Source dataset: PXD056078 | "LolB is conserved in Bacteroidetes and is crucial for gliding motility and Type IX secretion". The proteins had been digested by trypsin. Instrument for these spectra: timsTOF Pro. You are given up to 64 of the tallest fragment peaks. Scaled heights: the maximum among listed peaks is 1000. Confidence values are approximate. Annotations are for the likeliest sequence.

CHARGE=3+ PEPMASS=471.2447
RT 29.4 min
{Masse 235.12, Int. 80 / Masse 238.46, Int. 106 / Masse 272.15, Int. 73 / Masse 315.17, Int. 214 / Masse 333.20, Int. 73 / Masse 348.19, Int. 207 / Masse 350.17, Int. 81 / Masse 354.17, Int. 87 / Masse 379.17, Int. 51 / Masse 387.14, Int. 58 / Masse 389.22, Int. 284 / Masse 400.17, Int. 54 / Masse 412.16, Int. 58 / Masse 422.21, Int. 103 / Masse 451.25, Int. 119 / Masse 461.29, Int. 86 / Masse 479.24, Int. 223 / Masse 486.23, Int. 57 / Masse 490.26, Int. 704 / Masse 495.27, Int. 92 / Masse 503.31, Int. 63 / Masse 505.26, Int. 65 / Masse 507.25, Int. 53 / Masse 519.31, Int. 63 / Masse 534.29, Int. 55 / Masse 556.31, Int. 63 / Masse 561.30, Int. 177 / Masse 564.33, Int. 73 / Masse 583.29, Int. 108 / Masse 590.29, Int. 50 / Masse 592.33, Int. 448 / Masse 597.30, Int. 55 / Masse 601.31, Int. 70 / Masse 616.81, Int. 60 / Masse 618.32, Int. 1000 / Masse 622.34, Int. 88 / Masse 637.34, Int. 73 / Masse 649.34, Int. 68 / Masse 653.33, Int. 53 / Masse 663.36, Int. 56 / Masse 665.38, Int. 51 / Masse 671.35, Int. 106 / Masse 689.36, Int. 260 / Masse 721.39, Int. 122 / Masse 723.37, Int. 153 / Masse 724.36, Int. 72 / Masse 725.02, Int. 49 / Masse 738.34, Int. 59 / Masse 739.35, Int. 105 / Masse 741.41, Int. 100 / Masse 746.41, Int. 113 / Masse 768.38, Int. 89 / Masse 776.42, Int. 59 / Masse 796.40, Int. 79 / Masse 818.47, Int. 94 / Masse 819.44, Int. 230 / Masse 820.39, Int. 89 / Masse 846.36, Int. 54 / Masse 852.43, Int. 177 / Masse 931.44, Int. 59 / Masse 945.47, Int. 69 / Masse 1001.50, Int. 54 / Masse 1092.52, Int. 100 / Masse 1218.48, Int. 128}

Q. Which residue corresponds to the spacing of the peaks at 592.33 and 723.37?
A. The observed gap, 131.04, agrees with the residue mass of methionine (M), 131.04.

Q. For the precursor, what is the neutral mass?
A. The calculation (m/z − 1.00728) × 3 returns 1410.712 Da.

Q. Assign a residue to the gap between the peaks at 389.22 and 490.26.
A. Taking the difference yields 101.04, in agreement with threonine (T), residue mass 101.05.

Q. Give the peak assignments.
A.
389.22: y4
490.26: y5 +T
561.30: y6 +A
618.32: y7 +G
689.36: y8 +A
820.39: y9 +M
479.24: b4
592.33: b5 +L
723.37: b6 +M
315.17: y3-NH3
272.15: y6-H2O 2+
671.35: y8-H2O
451.25: a4
235.12: int(PH)
461.29: int(PHLL)
495.27: int(HLLM)
663.36: int(PHLLMA)

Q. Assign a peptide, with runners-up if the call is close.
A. MPHLLMAGATGQGK
Confidence in the match: 0.99

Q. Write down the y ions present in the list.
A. y4, y5, y6, y7, y8 and y9.

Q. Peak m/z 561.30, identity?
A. The identity of the m/z 561.30 peak is y6: the last 6 residues (ATGQGK), charge 1+.